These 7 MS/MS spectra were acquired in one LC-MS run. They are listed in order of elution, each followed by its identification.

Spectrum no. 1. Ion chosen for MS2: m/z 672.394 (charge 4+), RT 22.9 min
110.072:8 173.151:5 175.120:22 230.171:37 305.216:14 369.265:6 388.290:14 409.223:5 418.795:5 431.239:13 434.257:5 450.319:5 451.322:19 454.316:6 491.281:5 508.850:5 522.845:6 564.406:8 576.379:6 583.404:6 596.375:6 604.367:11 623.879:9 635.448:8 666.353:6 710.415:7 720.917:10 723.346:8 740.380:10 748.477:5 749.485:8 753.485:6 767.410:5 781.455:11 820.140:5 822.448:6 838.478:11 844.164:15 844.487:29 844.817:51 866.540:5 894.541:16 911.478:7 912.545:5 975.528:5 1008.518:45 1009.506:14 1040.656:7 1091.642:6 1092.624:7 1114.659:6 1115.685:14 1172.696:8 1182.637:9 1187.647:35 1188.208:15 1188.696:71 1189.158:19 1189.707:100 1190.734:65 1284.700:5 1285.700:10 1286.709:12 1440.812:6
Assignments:
  110.072 H immonium
  175.120 y1
  305.216 cleaved tag
  369.265 b1++
  409.223 y3
  418.795 b2++
  454.316 b3++
  522.845 b4++
  623.879 b6++
  666.353 y6
  720.917 y11++
  767.410 y7
  911.478 y9
  975.528 y16++
  1008.518 y10
  1440.812 y11
Sequence: [+304.2071]-K[+304.2071]VAHSDK[+304.2071]PGSTSAVSFR
ID confidence: 0.99
Not ruled out: nothing close
Chemical formula: C100[13C]21H199N27[15N]6O34
Protein's organism: Mus musculus

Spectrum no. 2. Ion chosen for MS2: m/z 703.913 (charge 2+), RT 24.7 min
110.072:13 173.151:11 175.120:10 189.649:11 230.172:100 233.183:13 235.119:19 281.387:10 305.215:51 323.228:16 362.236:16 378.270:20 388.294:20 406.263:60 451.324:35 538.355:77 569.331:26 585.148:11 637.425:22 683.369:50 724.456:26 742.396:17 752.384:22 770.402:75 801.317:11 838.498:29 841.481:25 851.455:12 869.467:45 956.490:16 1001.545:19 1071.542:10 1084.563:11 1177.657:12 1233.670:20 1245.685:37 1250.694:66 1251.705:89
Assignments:
  305.215 cleaved tag
  378.270 a1
  406.263 b1
  451.324 y1
  538.355 y2
  569.331 b2
  637.425 y3
  683.369 b3
  724.456 y4
  752.384 b4-H2O
  770.402 b4
  838.498 y5
  841.481 a5
  851.455 b5-H2O
  869.467 b5
  956.490 b6
  1001.545 y6
Sequence: [+304.2071]-TYNSVSK[+304.2071]
ID confidence: 0.99
Not ruled out: nothing close
Chemical formula: C50[13C]14H105N11[15N]4O19
Protein's organism: Mus musculus

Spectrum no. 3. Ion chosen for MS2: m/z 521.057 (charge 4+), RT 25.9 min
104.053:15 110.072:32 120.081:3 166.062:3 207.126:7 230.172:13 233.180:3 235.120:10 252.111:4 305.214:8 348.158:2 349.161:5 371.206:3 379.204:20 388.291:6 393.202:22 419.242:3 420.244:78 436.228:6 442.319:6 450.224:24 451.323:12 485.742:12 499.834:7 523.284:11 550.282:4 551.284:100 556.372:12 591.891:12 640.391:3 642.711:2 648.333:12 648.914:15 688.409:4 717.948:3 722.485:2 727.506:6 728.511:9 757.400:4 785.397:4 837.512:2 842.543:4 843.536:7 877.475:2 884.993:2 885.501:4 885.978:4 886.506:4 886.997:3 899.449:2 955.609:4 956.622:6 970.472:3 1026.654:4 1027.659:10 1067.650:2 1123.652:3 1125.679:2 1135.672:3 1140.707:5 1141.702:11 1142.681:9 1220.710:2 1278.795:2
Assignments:
  104.053 M immonium
  110.072 H immonium
  207.126 internal PH-CO
  235.120 internal PH
  252.111 internal HN
  305.214 cleaved tag
  349.161 internal PHN
  393.202 b4++
  420.244 b1
  442.319 y2++
  450.224 b5++
  451.323 y1
  485.742 b6++
  499.834 y3++
  551.284 b2
  556.372 y4++
  591.891 y5++
  648.333 b3
  648.914 y6++
  757.400 a4
  785.397 b4
  899.449 b5
  970.472 b6
Sequence: [+304.2071]-DMPHNALDK[+304.2071]K[+304.2071]
ID confidence: 0.99
Not ruled out: nothing close
Chemical formula: C73[13C]21H156N18[15N]6O25S
Protein's organism: Mus musculus

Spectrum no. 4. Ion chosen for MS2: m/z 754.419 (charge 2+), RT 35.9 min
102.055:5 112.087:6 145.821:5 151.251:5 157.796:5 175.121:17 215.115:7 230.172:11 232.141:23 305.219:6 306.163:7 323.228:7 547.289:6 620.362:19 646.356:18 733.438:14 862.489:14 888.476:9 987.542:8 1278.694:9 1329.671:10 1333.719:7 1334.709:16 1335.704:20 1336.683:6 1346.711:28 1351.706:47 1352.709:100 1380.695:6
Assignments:
  102.055 E immonium
  112.087 R-NH3 immonium
  175.121 y1
  215.115 y2-NH3
  232.141 y2
  547.289 y5
  620.362 b3
  646.356 y6
  733.438 b4
  862.489 b5
  888.476 y8
  987.542 y9
  1333.719 b10
Sequence: [+304.2071]-SEVLEVSVEGR
ID confidence: 0.99
Not ruled out: nothing close
Chemical formula: C58[13C]7H111N15[15N]2O23
Protein's organism: Mus musculus

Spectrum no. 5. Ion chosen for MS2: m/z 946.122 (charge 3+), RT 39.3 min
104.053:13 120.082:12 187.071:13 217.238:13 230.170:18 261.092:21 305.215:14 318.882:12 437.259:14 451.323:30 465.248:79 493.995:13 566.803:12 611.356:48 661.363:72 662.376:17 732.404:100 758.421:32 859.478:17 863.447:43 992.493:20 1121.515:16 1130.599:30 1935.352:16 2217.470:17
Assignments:
  104.053 M immonium
  120.082 F immonium
  187.071 internal AD
  261.092 internal ME
  305.215 cleaved tag
  437.259 a1
  451.323 y1
  465.248 b1
  611.356 y2
  661.363 b3
  732.404 b4
  758.421 y3
  859.478 y4
  863.447 b5
  992.493 b6
  1121.515 b7
  1130.599 y7
Sequence: [+304.2071]-C[+57.0215]PVAMEEADDNVAPSSTFC[+57.0215]K[+304.2071]
ID confidence: 0.99
Not ruled out: nothing close
Chemical formula: C107[13C]14H192N26[15N]4O41S3
Protein's organism: Mus musculus

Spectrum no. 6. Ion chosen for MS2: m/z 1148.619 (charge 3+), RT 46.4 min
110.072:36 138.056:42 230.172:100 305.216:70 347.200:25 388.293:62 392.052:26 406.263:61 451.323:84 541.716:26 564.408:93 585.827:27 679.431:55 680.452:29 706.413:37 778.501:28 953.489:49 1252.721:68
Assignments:
  305.216 cleaved tag
  406.263 b1
  451.323 y1
  564.408 y2
  679.431 y3
  778.501 y4
  953.489 b7
  1252.721 y8
Sequence: [+304.2071]-TQGSSTSWFGSNQSK[+304.2071]PEFTVDLK[+304.2071]
ID confidence: 0.90
Not ruled out: nothing close
Chemical formula: C135[13C]21H242N32[15N]6O48
Protein's organism: Mus musculus

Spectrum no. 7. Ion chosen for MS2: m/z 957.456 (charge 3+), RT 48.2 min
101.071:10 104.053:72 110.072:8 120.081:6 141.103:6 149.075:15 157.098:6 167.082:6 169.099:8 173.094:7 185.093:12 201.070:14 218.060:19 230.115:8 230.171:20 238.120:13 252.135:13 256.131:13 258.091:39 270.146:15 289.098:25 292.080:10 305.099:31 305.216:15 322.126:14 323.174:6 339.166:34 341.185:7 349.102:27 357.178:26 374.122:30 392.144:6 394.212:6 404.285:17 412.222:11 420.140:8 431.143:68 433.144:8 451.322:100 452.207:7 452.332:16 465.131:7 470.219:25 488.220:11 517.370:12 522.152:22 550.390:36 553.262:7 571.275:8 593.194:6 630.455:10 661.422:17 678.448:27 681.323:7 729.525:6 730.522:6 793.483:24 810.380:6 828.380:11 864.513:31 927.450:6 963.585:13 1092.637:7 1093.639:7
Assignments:
  101.071 Q immonium
  104.053 M immonium
  238.120 internal APS-H2O
  252.135 internal PAT-H2O
  256.131 internal APS
  270.146 internal PAT
  289.098 internal C[+57.0215]GA
  305.099 b2
  305.216 cleaved tag
  339.166 internal QEV-H2O
  341.185 internal PATA
  349.102 internal MC[+57.0215]G
  357.178 internal QEV
  420.140 internal MC[+57.0215]GA
  451.322 y1
  465.131 b3
  488.220 internal PSATM
  522.152 b4
  550.390 y2
  571.275 internal PATAET
  593.194 b5
  661.422 y3-NH3
  678.448 y3
  793.483 y4
  864.513 y5
  963.585 y6
  1092.637 y7
  1093.639 y7 isotope
Sequence: [+42.0106]-MMC[+57.0215]GAPSATMPATAETQEVADQVK[+304.2071]
ID confidence: 0.90
Not ruled out: nothing close
Chemical formula: C112[13C]7H197N29[15N]2O42S4
Protein's organism: Mus musculus

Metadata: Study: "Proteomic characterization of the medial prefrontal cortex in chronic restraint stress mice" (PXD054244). Source species: Mus musculus. Experimental condition: material: medial prefrontal cortex. For digestion, trypsin was used. The instrument was Orbitrap Fusion Lumos.